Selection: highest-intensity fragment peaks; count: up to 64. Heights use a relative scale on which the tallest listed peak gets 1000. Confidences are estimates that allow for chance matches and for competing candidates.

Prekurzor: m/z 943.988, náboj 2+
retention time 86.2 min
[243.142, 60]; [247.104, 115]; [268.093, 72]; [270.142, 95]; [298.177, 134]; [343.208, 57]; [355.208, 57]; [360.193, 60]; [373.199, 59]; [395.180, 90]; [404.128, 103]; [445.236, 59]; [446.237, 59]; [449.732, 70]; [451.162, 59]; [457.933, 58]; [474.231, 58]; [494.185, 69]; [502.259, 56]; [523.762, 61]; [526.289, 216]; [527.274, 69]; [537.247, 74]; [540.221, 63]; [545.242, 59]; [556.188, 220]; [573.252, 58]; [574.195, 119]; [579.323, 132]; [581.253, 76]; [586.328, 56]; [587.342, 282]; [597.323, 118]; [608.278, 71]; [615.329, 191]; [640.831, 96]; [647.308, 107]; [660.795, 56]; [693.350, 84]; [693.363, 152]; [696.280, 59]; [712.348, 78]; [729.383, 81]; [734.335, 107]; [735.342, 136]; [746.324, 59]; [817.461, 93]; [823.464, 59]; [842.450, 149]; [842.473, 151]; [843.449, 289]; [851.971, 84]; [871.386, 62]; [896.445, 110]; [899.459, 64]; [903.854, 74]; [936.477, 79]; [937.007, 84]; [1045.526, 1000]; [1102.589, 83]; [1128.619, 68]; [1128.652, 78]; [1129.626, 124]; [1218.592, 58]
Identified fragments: 647.308 = y5 | 734.335 = y6 +S | 1045.526 = y9 +PTL | 693.363 = y12^2 +LNL | 445.236 = b4 | 502.259 = b5 +G | 615.329 = b6 +L | 729.383 = b7 +N | 842.473 = b8 +L | 298.177 = b3-H2O | 597.323 = b6-H2O | 712.348 = b7-NH3 | 587.342 = a6
Candidate: TTIEGLNLPTLSSSYYK [90%]
Elemental formula: C85H135N19O29; Share of listed intensity explained: 36%; Bond coverage: 7 of 16; Observed mass: 1885.961 Da; Order not fixed by the main ion series: T1-E4, P9-L11, S13-K17

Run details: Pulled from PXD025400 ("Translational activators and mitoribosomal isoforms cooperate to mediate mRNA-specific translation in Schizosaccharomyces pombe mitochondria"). The sample was obtained from Schizosaccharomyces pombe 927. Recorded for this sample: material: mitochondria; extract: anti-cMyc immunoprecipitate. Cleavage enzyme: trypsin. Mass spectrometer used: timsTOF Pro.